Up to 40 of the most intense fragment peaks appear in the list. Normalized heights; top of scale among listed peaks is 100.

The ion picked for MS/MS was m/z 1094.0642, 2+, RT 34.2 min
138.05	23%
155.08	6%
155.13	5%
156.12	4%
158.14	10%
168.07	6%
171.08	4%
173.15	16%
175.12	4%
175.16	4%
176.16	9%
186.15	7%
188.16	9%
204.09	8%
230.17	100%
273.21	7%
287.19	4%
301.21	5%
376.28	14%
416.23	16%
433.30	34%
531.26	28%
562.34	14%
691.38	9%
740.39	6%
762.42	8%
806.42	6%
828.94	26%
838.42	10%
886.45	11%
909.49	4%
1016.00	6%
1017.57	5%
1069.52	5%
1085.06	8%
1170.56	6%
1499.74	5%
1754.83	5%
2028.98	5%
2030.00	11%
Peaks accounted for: y1+ +K(tmt) at 376.28, y2+ +G at 433.30, y3+ +E at 562.34, y4+ +E at 691.38, y5+ +A at 762.42, y6+ +F at 909.49, y7+ +C(cam) at 1069.52, y8+ +T at 1170.56, y10++ +K(tmt)E at 828.94, y11++ +D at 886.45, b1+ +(tmt)-A at 301.21, b2+ +D at 416.23, b3+ +D at 531.26, b5+ +K(tmt)E at 1017.57, b11+ at 1754.83, a1+ at 273.21, parent-H2O++ at 1085.06, tag ion at 230.17
Putative peptide: (tmt)-ADDK(tmt)ETC(cam)FAEEGK(tmt) 99%
Modified residues: a TMT 6/10/11-plex tag on the N-terminus, a TMT 6/10/11-plex tag on K4, carbamidomethylation on C7 and a TMT 6/10/11-plex tag on K13 | Formula: C85[13C]12H154N19[15N]3O32S | Precursor mass error: +0.2 ppm | From protein: Albumin (ALB, P02768)

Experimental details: The sample comes from Homo sapiens. Conditions of this sample: run type: fraction series; material: corneal stroma tissue (surgical lenticule); clinical group: myopia; tmt channels: low myopia (3 pools) and high myopia (3 pools); fraction: fraction 5. The protease here was trypsin. For these measurements the instrument was Q Exactive and fragmentation was done by HCD.